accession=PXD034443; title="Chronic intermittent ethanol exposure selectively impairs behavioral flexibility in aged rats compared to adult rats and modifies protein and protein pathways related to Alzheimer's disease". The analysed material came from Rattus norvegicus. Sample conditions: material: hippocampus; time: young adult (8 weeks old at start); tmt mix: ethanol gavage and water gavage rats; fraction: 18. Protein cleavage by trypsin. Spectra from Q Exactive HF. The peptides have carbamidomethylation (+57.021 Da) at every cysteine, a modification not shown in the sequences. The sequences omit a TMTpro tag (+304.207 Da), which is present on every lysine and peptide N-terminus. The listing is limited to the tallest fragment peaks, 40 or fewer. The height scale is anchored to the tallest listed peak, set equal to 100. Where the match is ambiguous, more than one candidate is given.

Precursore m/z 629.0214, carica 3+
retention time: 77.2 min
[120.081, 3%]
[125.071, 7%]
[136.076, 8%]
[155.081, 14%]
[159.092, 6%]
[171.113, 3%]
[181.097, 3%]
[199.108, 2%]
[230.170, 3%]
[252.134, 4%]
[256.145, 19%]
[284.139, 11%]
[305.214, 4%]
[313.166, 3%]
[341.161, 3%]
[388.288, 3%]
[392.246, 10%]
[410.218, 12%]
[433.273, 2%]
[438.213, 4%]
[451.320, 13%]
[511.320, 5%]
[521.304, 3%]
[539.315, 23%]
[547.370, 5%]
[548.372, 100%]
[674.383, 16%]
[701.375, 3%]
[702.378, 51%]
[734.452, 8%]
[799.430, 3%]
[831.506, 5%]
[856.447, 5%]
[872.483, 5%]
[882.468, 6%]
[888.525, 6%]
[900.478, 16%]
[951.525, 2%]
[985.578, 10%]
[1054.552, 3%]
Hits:
* SFYPTPGPWPK	99%
Mods: only the fixed ones
Calculated mass: 1884.0431 Da
Mass error: -0.4 ppm
Backbone bonds with an ion: 10 of 10
Order not shown by the fragments: none
Matched peaks:
- y2, 548.372
- b3, 702.378
- b2, 539.315
- int PW-CO, 256.145
- a3, 674.383
- b5, 900.478
- int PG, 155.081
- y1, 451.320
- int PW, 284.139
- b1, 392.246
- y6, 985.578
- Imm-Y, 136.076
- y3, 734.452
- Imm-W, 159.092
- y5, 888.525
- b5-H2O, 882.468
- y4, 831.506
- a5, 872.483
- a2, 511.320
- int PGP, 252.134
- tag ion, 305.214
- int PGPW, 438.213
- b4, 799.430
- b7, 1054.552
- b2-H2O, 521.304
- int PT-CO, 171.113
- int PT-H2O, 181.097
- int GPW, 341.161
- Imm-F, 120.081
- int PT, 199.108